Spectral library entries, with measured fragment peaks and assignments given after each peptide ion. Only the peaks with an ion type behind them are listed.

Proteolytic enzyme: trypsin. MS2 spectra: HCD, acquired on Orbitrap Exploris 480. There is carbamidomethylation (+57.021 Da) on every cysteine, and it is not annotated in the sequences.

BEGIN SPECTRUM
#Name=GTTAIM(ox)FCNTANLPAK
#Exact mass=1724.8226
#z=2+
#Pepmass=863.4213
# m/z | int | assignment
120.081 | 70 | imm F
129.102 | 103 | y1-H2O
147.113 | 164 | y1
218.150 | 138 | y2
242.113 | 241 | b3-H2O
260.123 | 61 | b3
282.181 | 106 | int. LPA
303.167 | 54 | a4
313.151 | 420 | b4-H2O
315.203 | 903 | y3
331.161 | 413 | b4
410.275 | 49 | y4-H2O
416.250 | 82 | a5
426.236 | 105 | b5-H2O
428.287 | 999 | y4
444.247 | 110 | b5
527.282 | 52 | b6-CH4SO
542.331 | 114 | y5
573.268 | 77 | b6-H2O
613.371 | 86 | y6
641.798 | 86 | y11(2+)
698.344 | 69 | y12(2+)
714.415 | 99 | y7
828.460 | 180 | y8
831.423 | 193 | parent-CH4SO(2+)
854.422 | 92 | parent-H2O(2+)
971.460 | 50 | y9-NH3
988.489 | 399 | y9
1118.526 | 58 | y10-NH3
1135.556 | 618 | y10
1218.595 | 279 | y11-CH4SO
1282.592 | 624 | y11
1331.676 | 82 | y12-CH4SO
1395.678 | 191 | y12
1411.635 | 70 | b13
END SPECTRUM
Estimated probability: 99%

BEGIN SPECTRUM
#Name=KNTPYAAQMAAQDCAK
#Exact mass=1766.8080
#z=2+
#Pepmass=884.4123
# m/z | int | assignment
101.107 | 93 | a1
129.102 | 455 | y1-H2O
130.086 | 59 | y1-NH3
136.076 | 60 | imm Y
147.113 | 146 | y1
216.097 | 71 | int. NT
218.149 | 99 | y2
226.118 | 88 | b2-NH3
233.127 | 44 | int. PY-CO
243.145 | 201 | b2
261.124 | 60 | int. PY
326.182 | 72 | b3-H2O
327.165 | 113 | b3-NH3
332.161 | 76 | int. PYA
344.194 | 444 | b3
378.182 | 262 | y3
403.196 | 52 | int. PYAA
493.208 | 175 | y4
604.301 | 55 | b5
621.263 | 136 | y5
675.350 | 104 | b6
692.303 | 248 | y6
712.818 | 285 | y13(2+)
728.373 | 43 | b7-H2O
746.385 | 109 | b7
754.339 | 49 | y14-H2O(2+)
754.827 | 45 | y14-NH3(2+)
763.340 | 443 | y7
811.350 | 108 | b15(2+)
820.366 | 52 | y15(2+)
874.442 | 89 | b8
875.405 | 432 | parent-H2O(2+)
875.901 | 645 | parent-NH3(2+)
894.380 | 298 | y8
1022.436 | 238 | y9
1076.514 | 105 | b10
1093.477 | 378 | y10
1147.542 | 128 | b11
1164.515 | 329 | y11
1275.624 | 65 | b12
1327.581 | 141 | y12
1390.642 | 119 | b13
1407.604 | 48 | y13-NH3
1424.631 | 999 | y13
1525.677 | 210 | y14
1621.711 | 53 | b15
1639.727 | 143 | y15
END SPECTRUM
Estimated probability: 99%